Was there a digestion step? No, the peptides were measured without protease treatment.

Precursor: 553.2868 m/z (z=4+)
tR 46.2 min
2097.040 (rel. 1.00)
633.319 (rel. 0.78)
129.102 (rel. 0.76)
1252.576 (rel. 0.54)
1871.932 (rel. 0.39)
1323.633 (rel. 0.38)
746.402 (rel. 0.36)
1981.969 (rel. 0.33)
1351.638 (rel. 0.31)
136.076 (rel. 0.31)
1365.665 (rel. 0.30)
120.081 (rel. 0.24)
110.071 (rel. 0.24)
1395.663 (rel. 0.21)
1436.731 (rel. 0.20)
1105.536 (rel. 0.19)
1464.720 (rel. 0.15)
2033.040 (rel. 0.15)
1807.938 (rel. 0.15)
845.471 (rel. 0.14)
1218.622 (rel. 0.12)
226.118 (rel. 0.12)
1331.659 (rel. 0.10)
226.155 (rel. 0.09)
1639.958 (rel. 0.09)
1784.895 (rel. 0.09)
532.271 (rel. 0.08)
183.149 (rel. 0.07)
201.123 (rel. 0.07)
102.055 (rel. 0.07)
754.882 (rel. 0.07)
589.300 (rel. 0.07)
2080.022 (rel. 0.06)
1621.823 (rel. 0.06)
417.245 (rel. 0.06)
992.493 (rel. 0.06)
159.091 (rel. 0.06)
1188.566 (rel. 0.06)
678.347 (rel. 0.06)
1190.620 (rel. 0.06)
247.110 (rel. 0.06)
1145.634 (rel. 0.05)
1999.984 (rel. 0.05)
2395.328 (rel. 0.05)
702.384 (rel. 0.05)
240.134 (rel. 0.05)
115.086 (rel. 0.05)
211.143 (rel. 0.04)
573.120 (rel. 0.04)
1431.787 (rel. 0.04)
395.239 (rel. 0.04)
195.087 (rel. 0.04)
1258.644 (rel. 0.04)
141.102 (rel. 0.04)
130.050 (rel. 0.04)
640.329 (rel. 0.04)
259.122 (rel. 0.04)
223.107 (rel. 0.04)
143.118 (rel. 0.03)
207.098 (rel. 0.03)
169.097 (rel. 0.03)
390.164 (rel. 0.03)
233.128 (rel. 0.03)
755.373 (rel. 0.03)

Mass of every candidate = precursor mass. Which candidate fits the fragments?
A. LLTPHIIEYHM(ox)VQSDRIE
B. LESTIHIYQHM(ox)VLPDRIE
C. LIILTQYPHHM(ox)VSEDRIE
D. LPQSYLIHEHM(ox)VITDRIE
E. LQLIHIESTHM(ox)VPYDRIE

Answer: D
Matched b and y ions per candidate: 4 for A, 3 for B, 4 for C, 18 for D and 3 for E.

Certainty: confident
Ions assigned: 417.245 y3, 532.271 y4, 633.319 y5, 746.402 y6, 845.471 y7, 1395.663 y11, 754.882 y12^2, 1621.823 y13, 1784.895 y14, 1871.932 y15, 1999.984 y16, 2097.040 y17, 211.143 b2, 589.300 b5, 702.384 b6, 1218.622 b10, 1365.665 b11, 1464.720 b12, 130.050 y1-H2O, 1331.659 y11-CH4SO, 1807.938 y15-CH4SO, 1981.969 y16-H2O, 2033.040 y17-CH4SO, 2080.022 y17-NH3, 183.149 a2, 1436.731 a12, 226.118 PQ internal, 247.110 M(ox)V internal, 102.055 immonium E, 110.071 immonium H, 136.076 immonium Y